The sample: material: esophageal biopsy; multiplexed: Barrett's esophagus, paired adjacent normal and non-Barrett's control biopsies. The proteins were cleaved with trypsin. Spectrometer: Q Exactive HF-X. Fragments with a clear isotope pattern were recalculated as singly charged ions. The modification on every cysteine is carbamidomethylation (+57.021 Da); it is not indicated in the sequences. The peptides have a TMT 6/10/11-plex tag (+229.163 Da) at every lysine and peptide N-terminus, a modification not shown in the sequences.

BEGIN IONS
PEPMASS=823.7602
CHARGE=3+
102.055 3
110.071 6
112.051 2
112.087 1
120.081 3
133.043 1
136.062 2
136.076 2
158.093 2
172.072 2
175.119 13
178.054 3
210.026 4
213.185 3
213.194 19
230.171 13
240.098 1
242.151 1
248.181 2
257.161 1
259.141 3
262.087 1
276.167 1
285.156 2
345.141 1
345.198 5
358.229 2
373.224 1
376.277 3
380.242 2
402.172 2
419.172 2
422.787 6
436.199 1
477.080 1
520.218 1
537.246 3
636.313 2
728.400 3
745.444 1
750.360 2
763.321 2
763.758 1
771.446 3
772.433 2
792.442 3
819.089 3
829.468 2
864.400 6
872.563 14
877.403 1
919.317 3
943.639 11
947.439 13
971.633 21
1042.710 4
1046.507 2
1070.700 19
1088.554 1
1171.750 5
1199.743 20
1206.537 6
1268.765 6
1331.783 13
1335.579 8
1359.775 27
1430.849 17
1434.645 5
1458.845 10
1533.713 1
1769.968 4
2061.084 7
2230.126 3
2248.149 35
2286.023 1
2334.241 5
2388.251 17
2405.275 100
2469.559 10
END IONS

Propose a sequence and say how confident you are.
DGKLVVECVM[Oxidation]NNVTCTR - 0.99

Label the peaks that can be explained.
175.119 y1 | 276.167 y2 | 436.199 y3 | 537.246 y4 | 636.313 y5 | 750.360 y6 | 864.400 y7 | 345.198 b1 | 380.242 b3 2+ | 872.563 b4 | 971.633 b5 | 1070.700 b6 | 1199.743 b7 | 1359.775 b8 | 1458.845 b9 | 158.093 y1-NH3 | 259.141 y2-NH3 | 419.172 y3-NH3 | 520.218 y4-NH3 | 947.439 y8-CH4SO | 1046.507 y9-CH4SO | 1206.537 y10-CH4SO | 1335.579 y11-CH4SO | 1434.645 y12-CH4SO | 1533.713 y13-CH4SO | 2061.084 y16-CH4SO | 1769.968 b12-CH4SO | 1088.554 b15-H2O 2+ | 943.639 a5 | 1042.710 a6 | 1171.750 a7 | 1331.783 a8 | 1430.849 a9 | 102.055 imm(E) | 112.087 imm(R-NH3) | 133.043 imm(C(cam)) | 230.171 intact tag

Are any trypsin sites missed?
The chain stayed uncut after K3, which makes 1.

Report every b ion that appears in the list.
b1, b3, b4, b5, b6, b7, b8 and b9.

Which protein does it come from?
Fatty acid-binding protein 5 (FABP5, Q01469), residues 113 to 129.